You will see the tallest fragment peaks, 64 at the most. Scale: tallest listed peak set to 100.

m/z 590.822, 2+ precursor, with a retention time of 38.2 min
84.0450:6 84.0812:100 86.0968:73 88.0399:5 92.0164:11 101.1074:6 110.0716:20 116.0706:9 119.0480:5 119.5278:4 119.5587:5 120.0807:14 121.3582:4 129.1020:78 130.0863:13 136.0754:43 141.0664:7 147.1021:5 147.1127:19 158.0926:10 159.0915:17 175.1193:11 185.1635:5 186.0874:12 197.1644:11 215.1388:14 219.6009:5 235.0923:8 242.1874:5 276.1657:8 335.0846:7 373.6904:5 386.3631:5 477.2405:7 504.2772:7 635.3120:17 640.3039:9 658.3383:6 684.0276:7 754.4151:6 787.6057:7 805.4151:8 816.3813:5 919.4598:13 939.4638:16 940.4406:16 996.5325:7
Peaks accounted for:
- 147.1127: y1+
- 477.2405: y4+
- 640.3039: y5+
- 939.4638: y8+
- 242.1874: b2+
- 129.1020: y1-H2O+
- 130.0863: y1-NH3+
- 101.1074: a1+
- 84.0812: immonium K-NH3
- 86.0968: immonium L/I
- 88.0399: immonium D
- 136.0754: immonium Y
- 159.0915: immonium W
Best hit: KLDALYGSWK
Assignment confidence: probable
Formula: C56H85N13O15 | Calculated monoisotopic mass: 1179.6288 Da | Share of listed intensity explained: 57% | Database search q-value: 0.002 | Source protein: 60S ribosomal protein L4-like (LOC103507347, A0A3Q0IP06) | Species: Diaphorina citri | Observed mass: 1179.629 Da

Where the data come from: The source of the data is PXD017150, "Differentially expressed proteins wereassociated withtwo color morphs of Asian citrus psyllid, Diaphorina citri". Organism: Diaphorina citri. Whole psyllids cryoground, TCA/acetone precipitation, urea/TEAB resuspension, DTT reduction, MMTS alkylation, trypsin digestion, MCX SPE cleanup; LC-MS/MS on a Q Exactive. The proteins underwent trypsin digestion. The measurements were made on Q Exactive.